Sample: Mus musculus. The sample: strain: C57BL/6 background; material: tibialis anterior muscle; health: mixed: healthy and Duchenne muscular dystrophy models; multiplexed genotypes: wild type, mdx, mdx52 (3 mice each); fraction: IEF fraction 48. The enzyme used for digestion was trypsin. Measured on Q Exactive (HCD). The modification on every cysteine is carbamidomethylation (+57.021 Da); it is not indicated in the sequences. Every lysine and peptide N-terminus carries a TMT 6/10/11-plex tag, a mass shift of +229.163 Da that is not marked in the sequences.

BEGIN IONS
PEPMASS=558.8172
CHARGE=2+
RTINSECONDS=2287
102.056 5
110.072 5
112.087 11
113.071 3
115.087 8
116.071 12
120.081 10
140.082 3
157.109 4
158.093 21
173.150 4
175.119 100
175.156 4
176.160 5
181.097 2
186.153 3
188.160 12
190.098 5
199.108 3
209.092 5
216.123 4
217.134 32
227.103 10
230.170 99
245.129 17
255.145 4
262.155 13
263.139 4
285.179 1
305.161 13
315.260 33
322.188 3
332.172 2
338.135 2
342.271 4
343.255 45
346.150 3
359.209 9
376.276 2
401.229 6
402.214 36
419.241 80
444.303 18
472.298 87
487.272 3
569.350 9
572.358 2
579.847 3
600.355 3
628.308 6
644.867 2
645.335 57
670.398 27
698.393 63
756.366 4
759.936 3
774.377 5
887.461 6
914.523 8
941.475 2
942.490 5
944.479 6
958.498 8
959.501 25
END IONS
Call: IEPEPFR
Confidence in the match: 99%
Modifications: only the fixed ones; Chemical formula: C49[13C]4H82N11[15N]O14; Precursor mass error: +1.8 ppm; Intensity explained: 81%; Backbone bonds with an ion: 6 of 6; Measured neutral mass: 1115.620 Da; Order not shown by the fragments: none
Assigned peaks: 175.119 = y1, 322.188 = y2, 419.241 = y3, 645.335 = y5, 774.377 = y6, 343.255 = b1, 472.298 = b2, 569.350 = b3, 698.393 = b4, 157.109 = y1-18, 158.093 = y1-17, 305.161 = y2-17, 401.229 = y3-18, 402.214 = y3-17, 628.308 = y5-17, 756.366 = y6-18, 315.260 = a1, 444.303 = a2, 670.398 = a4, 199.108 = internal-EP-28, 209.092 = internal-EP-18, 217.134 = internal-PF-28, 227.103 = internal-EP, 245.129 = internal-PF, 102.056 = E immonium, 112.087 = R-17 immonium, 120.081 = F immonium, 230.170 = whole tag